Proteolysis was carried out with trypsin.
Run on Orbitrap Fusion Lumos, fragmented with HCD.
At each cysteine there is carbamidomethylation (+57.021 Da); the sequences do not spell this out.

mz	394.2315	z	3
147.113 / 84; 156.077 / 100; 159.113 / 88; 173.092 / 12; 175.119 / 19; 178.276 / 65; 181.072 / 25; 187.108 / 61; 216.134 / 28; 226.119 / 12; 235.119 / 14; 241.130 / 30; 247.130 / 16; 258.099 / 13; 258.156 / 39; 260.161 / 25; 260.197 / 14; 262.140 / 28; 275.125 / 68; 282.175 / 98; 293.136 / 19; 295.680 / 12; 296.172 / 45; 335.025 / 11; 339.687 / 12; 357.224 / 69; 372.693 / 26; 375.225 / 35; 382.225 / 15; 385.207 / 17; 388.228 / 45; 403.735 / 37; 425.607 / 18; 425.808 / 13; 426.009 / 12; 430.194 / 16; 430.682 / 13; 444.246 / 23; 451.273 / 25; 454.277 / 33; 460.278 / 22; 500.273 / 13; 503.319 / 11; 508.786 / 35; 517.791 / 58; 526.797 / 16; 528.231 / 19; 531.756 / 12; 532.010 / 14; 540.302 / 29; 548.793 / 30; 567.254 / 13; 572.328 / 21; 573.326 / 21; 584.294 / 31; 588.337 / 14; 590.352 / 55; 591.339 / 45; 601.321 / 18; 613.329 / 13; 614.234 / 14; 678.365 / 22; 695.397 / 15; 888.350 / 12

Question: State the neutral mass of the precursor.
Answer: 1179.673 Da, i.e. (m/z − 1.00728) × 3.

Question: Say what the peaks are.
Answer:
147.113,y1
262.140,y2
375.225,y3
503.319,y4
590.352,y5
295.680,y5 2+
258.156,b2
357.224,b3
454.277,b4
591.339,b5
296.172,b5 2+
678.365,b6
339.687,b6 2+
403.735,b7 2+
460.278,b8 2+
517.791,b9 2+
241.130,b2-NH3
573.326,b5-H2O
451.273,b8-H2O 2+
508.786,b9-H2O 2+
388.228,parent-H2O 3+
216.134,int(SK)
235.119,int(PH)
444.246,int(SKLD)

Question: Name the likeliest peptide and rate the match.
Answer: TRVPHSKLDK (0.99)

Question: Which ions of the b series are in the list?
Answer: b2, b3, b4, b5, b6, b7, b8 and b9.

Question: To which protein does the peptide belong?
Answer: Cyclin-T1 (CCNT1, O60563, Homo sapiens), residues 632 to 641.